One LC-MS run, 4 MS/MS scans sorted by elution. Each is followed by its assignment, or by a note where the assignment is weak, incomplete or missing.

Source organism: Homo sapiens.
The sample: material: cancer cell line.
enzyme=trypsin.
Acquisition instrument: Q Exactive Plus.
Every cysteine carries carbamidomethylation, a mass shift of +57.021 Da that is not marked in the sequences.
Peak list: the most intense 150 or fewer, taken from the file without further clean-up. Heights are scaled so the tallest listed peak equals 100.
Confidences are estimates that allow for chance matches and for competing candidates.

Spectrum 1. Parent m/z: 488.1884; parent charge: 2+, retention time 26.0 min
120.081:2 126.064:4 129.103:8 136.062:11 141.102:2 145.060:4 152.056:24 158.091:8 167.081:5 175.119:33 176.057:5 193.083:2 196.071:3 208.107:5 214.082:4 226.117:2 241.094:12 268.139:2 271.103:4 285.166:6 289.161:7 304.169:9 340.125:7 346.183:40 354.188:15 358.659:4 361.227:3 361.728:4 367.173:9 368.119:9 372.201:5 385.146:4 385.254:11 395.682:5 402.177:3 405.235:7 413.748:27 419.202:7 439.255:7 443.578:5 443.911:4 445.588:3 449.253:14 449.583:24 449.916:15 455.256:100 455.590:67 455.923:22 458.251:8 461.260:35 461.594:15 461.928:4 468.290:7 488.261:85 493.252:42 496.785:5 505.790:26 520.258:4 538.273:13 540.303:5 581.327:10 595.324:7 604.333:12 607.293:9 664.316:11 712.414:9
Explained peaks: y1+ +R = 175.119, y3+ +GG = 289.161, y4+ +G = 346.183, y5+ +F = 493.252, y6+ +N = 607.293, y7+ +G = 664.316, b2+ +SG = 145.060, y1-NH3+ = 158.091, y8-H3PO4++ = 367.173, y9-H3PO4++ = 395.682, b3-H3PO4+ = 214.082, b4-H3PO4+ = 271.103, b5-H3PO4+ = 385.146, imm. F = 120.081
Top candidate: SGS[+79.9663]GNFGGGR [99%]
Precursor neutral mass: 974.362 Da

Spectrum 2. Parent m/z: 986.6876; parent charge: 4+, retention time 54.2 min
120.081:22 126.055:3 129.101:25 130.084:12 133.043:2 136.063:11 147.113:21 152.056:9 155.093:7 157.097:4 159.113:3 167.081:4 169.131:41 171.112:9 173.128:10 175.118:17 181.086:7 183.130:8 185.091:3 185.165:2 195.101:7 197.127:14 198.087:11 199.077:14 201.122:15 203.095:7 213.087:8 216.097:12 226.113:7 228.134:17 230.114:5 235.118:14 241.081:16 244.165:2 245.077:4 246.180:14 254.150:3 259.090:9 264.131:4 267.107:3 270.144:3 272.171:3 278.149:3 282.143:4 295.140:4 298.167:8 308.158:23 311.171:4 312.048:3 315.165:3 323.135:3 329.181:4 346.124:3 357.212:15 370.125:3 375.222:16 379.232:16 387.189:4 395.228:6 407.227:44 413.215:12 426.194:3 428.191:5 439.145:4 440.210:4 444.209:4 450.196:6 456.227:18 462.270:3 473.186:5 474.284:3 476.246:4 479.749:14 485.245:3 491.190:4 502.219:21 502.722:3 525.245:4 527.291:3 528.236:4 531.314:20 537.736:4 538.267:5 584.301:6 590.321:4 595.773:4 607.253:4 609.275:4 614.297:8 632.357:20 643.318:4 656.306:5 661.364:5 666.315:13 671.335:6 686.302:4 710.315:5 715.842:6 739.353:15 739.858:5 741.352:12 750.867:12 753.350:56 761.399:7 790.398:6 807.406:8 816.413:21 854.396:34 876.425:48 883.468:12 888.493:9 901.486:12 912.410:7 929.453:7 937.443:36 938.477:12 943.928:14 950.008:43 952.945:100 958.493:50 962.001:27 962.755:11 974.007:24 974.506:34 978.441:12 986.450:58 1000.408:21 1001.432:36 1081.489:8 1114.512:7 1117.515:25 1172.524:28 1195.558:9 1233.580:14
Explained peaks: y1+ +K = 147.113, y3+ +HE = 413.215, y4+ +D = 528.236, y5+ +Q = 656.306, y6+ +P = 753.350, y7+ +T = 854.396, y10+ +NQV = 1195.558, y13++ +PGQ = 739.353, b3+ +[-17.0265]-QVP = 308.158, b4+ +V = 407.227, b5+ +M = 538.267, b6+ +Q = 666.315, y1-H2O+ = 129.101, y1-NH3+ = 130.084, y18-H3PO4++ = 952.945, y22-H3PO4++ = 1117.515, a4+ = 379.232, int GTG-H2O = 198.087, int GTG = 216.097, int SIQ-H2O = 311.171, int SIQ = 329.181, int PVMQ = 456.227, int PVMQGT = 614.297, imm. F = 120.081, y13++ isotope = 739.858
Top candidate: [-17.0265]-QVPVMQGTGM[+15.9949]QGASIQGGSQPGGFS[+79.9663]PGQNQVTPQDHEK [90%]
Precursor neutral mass: 3942.721 Da

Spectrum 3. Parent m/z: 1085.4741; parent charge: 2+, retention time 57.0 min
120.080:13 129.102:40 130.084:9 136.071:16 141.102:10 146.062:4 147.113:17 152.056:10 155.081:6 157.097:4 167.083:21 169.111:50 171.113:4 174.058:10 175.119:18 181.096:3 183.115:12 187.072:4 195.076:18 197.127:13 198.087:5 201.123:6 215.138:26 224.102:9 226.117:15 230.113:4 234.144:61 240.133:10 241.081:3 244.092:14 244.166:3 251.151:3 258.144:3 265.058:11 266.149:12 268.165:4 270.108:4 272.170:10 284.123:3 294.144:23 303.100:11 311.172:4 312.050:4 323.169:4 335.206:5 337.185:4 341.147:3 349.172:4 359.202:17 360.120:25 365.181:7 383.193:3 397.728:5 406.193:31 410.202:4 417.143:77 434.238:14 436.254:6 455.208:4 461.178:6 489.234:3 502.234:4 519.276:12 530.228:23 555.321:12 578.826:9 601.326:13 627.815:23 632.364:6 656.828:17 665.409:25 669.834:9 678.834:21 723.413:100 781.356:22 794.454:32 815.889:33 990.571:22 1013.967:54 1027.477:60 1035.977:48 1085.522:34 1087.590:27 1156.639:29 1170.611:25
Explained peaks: y1+ +K = 147.113, y2+ +S = 234.144, y3+ +D = 349.172, y4+ +G = 406.193, y5+ +L = 519.276, y6+ +L = 632.364, b1+ +[+42.0106]-M = 174.058, b2+ +E = 303.100, b3+ +G = 360.120, b4+ +G = 417.143, b5+ +L = 530.228, y1-H2O+ = 129.102, y1-NH3+ = 130.084, y7-H2O+ = 781.356, y11-H3PO4+ = 1170.611, y13-H3PO4++ = 678.834, a1+ = 146.062, a5+ = 502.234, int EGG = 244.092, int GEP = 284.123
Top candidate: [+42.0106]-MEGGLADGEPDRTS[+79.9663]LLGDSK [80%]; else [+42.0106]-MEGGLADGEPDRT[+79.9663]SLLGDSK [20%]
The fragments leave the site open.
Precursor neutral mass: 2168.934 Da

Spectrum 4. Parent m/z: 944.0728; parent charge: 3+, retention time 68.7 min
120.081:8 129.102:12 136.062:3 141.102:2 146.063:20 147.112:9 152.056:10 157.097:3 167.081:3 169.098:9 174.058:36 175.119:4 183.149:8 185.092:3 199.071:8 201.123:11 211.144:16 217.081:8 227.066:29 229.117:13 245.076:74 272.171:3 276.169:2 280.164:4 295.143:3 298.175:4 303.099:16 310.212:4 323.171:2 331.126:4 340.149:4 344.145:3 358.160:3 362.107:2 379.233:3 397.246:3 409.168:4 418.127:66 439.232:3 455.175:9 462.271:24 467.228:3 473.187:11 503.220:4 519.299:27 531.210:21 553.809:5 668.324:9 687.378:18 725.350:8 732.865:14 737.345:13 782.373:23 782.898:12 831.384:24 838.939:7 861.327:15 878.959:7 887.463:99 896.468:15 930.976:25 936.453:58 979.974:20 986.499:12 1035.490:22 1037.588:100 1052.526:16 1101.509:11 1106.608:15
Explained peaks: y1+ +K = 147.112, y4+ +PAF = 462.271, y6+ +PQ = 687.378, y9+ +PPR = 1037.588, y9++ = 519.299, b1+ +[+42.0106]-M = 174.058, b2+ +E = 303.099, b3+ +D = 418.127, b4+ +L = 531.210, b7+ +DQS = 861.327, y1-H2O+ = 129.102, y2-H2O+ = 276.169, y10-H3PO4+ = 1106.608, y10-H3PO4++ = 553.809, y15-H3PO4++ = 831.384, y17-H3PO4++ = 936.453, y18-H3PO4++ = 979.974, y20-H3PO4++ = 1101.509, a1+ = 146.063, a4+ = 503.220, int PA-CO = 141.102, int SP-CO = 157.097, int SP-H2O = 167.081, int PA = 169.098, int PL-CO = 183.149, int SP = 185.092, int DL-CO = 201.123, int PL = 211.144, int ED-CO = 217.081, int ED-H2O = 227.066, int DL = 229.117, int ED = 245.076, int SPL-H2O = 280.164, int SPL = 298.175, int PLV = 310.212, int PQP = 323.171, int DQS = 331.126, int EDL-H2O = 340.149, int DLD = 344.145, int EDL = 358.160, int SPLV = 397.246, int EDLD = 473.187, imm. F = 120.081
Top candidate: [+42.0106]-MEDLDQSPLVS[+79.9663]SSDS[+79.9663]PPRPQPAFK [60%]; else [+42.0106]-MEDLDQSPLVSS[+79.9663]SDS[+79.9663]PPRPQPAFK [20%]; else [+42.0106]-MEDLDQSPLVSSS[+79.9663]DS[+79.9663]PPRPQPAFK [20%]
The fragments leave the site open.
Precursor neutral mass: 2829.197 Da